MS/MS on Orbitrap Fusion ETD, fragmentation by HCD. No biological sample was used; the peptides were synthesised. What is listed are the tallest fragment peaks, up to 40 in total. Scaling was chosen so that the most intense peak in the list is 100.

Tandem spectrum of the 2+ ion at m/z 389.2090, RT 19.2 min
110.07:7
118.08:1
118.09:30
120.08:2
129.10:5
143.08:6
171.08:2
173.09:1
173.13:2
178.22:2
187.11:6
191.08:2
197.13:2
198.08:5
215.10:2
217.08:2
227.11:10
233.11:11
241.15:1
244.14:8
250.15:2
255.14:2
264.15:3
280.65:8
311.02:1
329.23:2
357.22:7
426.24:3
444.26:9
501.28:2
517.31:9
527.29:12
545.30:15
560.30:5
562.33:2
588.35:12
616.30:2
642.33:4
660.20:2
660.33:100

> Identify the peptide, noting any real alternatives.
RSISTDV
P(correct): 95%

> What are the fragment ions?
118.09	y1
215.10	y2-H2O
217.08	int TD
227.11	b2-NH3
233.11	y2
244.14	b2
264.15	b5-H2O 2+
329.23	a3
357.22	b3
426.24	b4-H2O
444.26	b4
517.31	a5
527.29	b5-H2O
545.30	b5
660.33	b6

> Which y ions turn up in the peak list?
y1 and y2.

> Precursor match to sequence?
The m/z should be 389.2087 in theory, so the error is +0.8 ppm.

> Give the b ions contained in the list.
b2, b3, b4, b5 and b6.

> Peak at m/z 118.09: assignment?
m/z: 118.09 | Ion: y1 | Description: the last residue (V), charge 1+